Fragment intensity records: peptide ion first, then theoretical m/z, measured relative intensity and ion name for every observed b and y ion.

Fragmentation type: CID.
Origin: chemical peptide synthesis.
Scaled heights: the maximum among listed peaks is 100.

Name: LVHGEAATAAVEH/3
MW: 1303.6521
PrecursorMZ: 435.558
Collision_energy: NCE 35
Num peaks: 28
156.077 7 y1
213.160 12 b2
228.116 5 y4(2+)
263.635 17 y5(2+)
268.645 2 b5(2+)
285.119 7 y2
314.158 41 y6(2+)
339.682 16 b7(2+)
349.677 3 y7(2+)
350.219 17 b3
384.188 48 y3
385.196 12 y8(2+)
390.206 43 b8(2+)
407.240 9 b4
425.725 17 b9(2+)
455.225 100 y4
461.243 38 b10(2+)
510.777 9 b11(2+)
526.262 43 y5
536.283 7 b5
546.757 3 y11(2+)
575.299 3 b12(2+)
596.291 19 y12(2+)
607.320 7 b6
627.310 16 y6
678.357 24 b7
779.405 10 b8
850.442 2 b9

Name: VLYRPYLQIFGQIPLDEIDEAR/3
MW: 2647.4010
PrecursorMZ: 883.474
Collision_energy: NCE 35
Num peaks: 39
490.226 2 y4
517.295 1 b8(2+)
529.262 12 y9(2+)
532.324 1 b4
573.837 5 b9(2+)
585.804 2 y10(2+)
603.310 1 y5
647.371 6 b10(2+)
675.882 4 b11(2+)
678.344 2 y12(2+)
732.352 2 y6
739.911 34 b12(2+)
751.878 5 y13(2+)
792.440 2 b6
796.453 100 b13(2+)
808.420 2 y14(2+)
844.980 2 b14(2+)
847.379 6 y7
872.449 2 y15(2+)
901.522 1 b15(2+)
905.524 1 b7
959.035 2 b16(2+)
960.463 2 y8
1023.557 2 b17(2+)
1033.583 3 b8
1057.516 74 y9
1059.049 30 y18(2+)
1080.099 4 b18(2+)
1137.612 2 b19(2+)
1146.667 5 b9
1170.600 4 y10
1202.133 5 b20(2+)
1237.652 4 b21(2+)
1293.735 2 b10
1298.659 1 y11
1350.757 1 b11
1355.680 2 y12
1478.815 1 b12
1591.900 4 b13

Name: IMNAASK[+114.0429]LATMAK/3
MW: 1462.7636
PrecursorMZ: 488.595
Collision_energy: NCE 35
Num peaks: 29
147.113 2 y1
175.099 1 y3(2+)
218.150 5 y2
245.132 14 b2
261.141 4 y5(2+)
317.683 2 y6(2+)
349.190 5 y3
359.175 4 b3
415.713 3 b7(2+)
430.212 4 b4
438.752 13 y7(2+)
450.238 36 y4
472.255 8 b8(2+)
482.268 9 y8(2+)
501.249 5 b5
507.774 2 b9(2+)
517.787 11 y9(2+)
521.275 30 y5
553.305 15 y10(2+)
558.297 2 b10(2+)
588.281 4 b6
610.327 100 y11(2+)
623.818 2 b11(2+)
634.359 19 y6
659.336 2 b12(2+)
675.847 41 y12(2+)
830.419 3 b7
963.529 2 y8
1034.566 2 y9

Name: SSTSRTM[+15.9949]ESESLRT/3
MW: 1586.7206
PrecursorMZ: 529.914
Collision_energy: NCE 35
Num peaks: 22
175.071 4 b2
276.119 2 b3
346.682 2 y6(2+)
384.171 2 b7(2+)
389.251 5 y3
411.204 1 y7(2+)
448.693 5 b8(2+)
476.283 22 y4
484.721 5 y8(2+)
492.209 5 b9(2+)
556.730 11 b10(2+)
600.246 5 b11(2+)
605.325 15 y5
613.296 7 y10(2+)
656.812 16 y11(2+)
692.357 7 y6
707.336 100 y12(2+)
734.838 13 b13(2+)
750.852 2 y13(2+)
767.335 1 b7
821.400 4 y7
896.378 1 b8

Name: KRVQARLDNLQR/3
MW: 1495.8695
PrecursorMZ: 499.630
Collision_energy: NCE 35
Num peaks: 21
175.119 10 y1
285.203 4 b2
303.178 4 y2
370.238 8 b6(2+)
379.711 1 y6(2+)
384.272 4 b3
416.262 7 y3
426.780 5 b7(2+)
484.293 100 b8(2+)
493.281 12 y8(2+)
512.330 3 b4
530.305 45 y4
541.315 18 b9(2+)
557.310 5 y9(2+)
583.367 11 b5
597.857 14 b10(2+)
606.844 28 y10(2+)
645.331 12 y5
661.886 55 b11(2+)
684.895 7 y11(2+)
758.416 8 y6

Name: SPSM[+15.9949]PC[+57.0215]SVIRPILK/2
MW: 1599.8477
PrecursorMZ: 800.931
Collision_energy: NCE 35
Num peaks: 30
260.197 3 y2
272.124 3 b3
373.281 2 y3
419.159 13 b4
419.797 2 y7(2+)
470.334 17 y4
543.329 3 y9(2+)
566.268 3 b10(2+)
591.855 24 y10(2+)
614.794 2 b11(2+)
626.435 25 y5
665.373 22 y11(2+)
671.336 12 b12(2+)
676.243 3 b6
708.889 39 y12(2+)
727.878 16 b13(2+)
739.519 20 y6
757.415 17 y13(2+)
763.275 8 b7
838.587 6 y7
862.343 4 b8
925.619 10 y8
975.427 4 b9
1085.650 5 y9
1131.529 21 b10
1182.703 100 y10
1329.738 5 y11
1341.665 5 b12
1416.770 3 y12
1454.749 6 b13

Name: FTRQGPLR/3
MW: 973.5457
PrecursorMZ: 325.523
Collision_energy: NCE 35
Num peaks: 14
175.119 4 y1
193.132 6 y3(2+)
221.642 12 y4(2+)
249.123 6 b2
267.145 6 b4(2+)
288.203 9 y2
295.656 6 b5(2+)
363.722 36 y6(2+)
385.256 12 y3
405.224 4 b3
414.246 100 y7(2+)
442.277 6 y4
533.283 1 b4
590.305 2 b5

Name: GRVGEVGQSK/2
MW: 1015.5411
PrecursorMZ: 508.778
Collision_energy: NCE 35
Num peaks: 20
147.113 2 y1
214.130 3 b2
234.145 10 y2
328.180 2 b7(2+)
362.203 2 y3
370.220 2 b4
392.209 2 b8(2+)
402.217 3 y8(2+)
419.225 8 y4
435.725 3 b9(2+)
480.267 17 y9(2+)
499.262 100 b5
518.293 9 y5
598.331 11 b6
647.336 2 y6
655.352 8 b7
704.357 5 y7
783.411 25 b8
803.426 6 y8
870.443 14 b9

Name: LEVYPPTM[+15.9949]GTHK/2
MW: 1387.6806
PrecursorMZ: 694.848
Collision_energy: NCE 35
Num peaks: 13
243.134 12 b2
342.202 18 b3
442.718 18 y8(2+)
505.266 12 b4
524.250 9 y9(2+)
573.784 10 y10(2+)
602.318 5 b5
787.377 6 y7
884.429 100 y8
947.454 2 b8
1047.493 12 y9
1146.561 4 y10
1242.582 1 b11

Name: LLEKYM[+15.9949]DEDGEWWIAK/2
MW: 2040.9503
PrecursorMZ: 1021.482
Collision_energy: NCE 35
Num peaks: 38
331.234 11 y3
356.218 6 b3
484.313 7 b4
502.745 2 y8(2+)
517.313 22 y4
567.267 2 y9(2+)
577.258 4 b9(2+)
647.376 28 b5
670.290 4 b11(2+)
698.298 4 y11(2+)
703.393 48 y5
763.329 4 b12(2+)
779.830 11 y12(2+)
794.412 22 b6
832.435 31 y6
843.877 54 y13(2+)
856.369 20 b13(2+)
889.457 100 y7
908.398 76 y14(2+)
909.439 50 b7
912.911 9 b14(2+)
948.430 17 b15(2+)
964.940 7 y15(2+)
1004.484 61 y8
1038.481 11 b8
1133.526 69 y9
1153.508 72 b9
1210.530 6 b10
1248.553 37 y10
1339.572 26 b11
1395.589 41 y11
1525.651 20 b12
1558.652 50 y12
1686.747 9 y13
1711.731 17 b13
1815.789 6 y14
1824.815 20 b14
1895.852 11 b15

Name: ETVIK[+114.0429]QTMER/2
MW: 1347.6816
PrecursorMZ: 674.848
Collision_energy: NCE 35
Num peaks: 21
231.098 2 b2
304.162 17 y2
330.166 11 b3
407.227 1 b6(2+)
435.202 27 y3
443.250 7 b4
453.727 27 y6(2+)
510.269 64 y7(2+)
536.250 50 y4
559.803 55 y8(2+)
587.792 1 b9(2+)
610.327 9 y9(2+)
664.308 60 y5
685.388 9 b5
813.446 8 b6
906.446 100 y6
914.494 8 b7
1019.530 34 y7
1045.535 7 b8
1118.599 5 y8
1174.577 8 b9

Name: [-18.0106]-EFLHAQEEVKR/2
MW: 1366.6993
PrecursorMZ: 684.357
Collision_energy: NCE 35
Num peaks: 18
303.214 4 y2
402.282 12 y3
430.235 2 y7(2+)
498.765 62 y8(2+)
509.251 54 b4
531.325 19 y4
555.307 15 y9(2+)
580.288 25 b5
597.301 4 b10(2+)
660.367 23 y5
708.346 12 b6
788.426 50 y6
837.389 13 b7
859.463 100 y7
966.432 17 b8
996.522 10 y8
1065.500 16 b9
1193.595 13 b10

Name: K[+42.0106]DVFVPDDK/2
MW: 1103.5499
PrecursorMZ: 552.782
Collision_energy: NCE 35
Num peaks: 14
262.140 9 y2
286.140 11 b2
377.167 2 y3
385.208 21 b3
467.729 1 y8(2+)
474.219 100 y4
532.277 12 b4
573.288 12 y5
631.345 54 b5
720.356 26 y6
819.425 18 y7
843.425 5 b7
934.452 3 y8
958.452 3 b8

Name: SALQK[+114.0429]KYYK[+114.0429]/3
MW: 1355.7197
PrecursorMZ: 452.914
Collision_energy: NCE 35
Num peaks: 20
131.081 3 y1(2+)
159.076 9 b2
261.156 15 y1
272.160 8 b3
294.145 2 y3(2+)
358.192 6 y4(2+)
385.730 14 b6(2+)
400.219 26 b4
424.219 27 y2
467.261 16 b7(2+)
479.261 17 y5(2+)
543.291 36 y6(2+)
548.793 24 b8(2+)
587.282 7 y3
599.833 100 y7(2+)
635.351 5 y8(2+)
642.357 4 b5
715.377 2 y4
770.452 2 b6
933.515 1 b7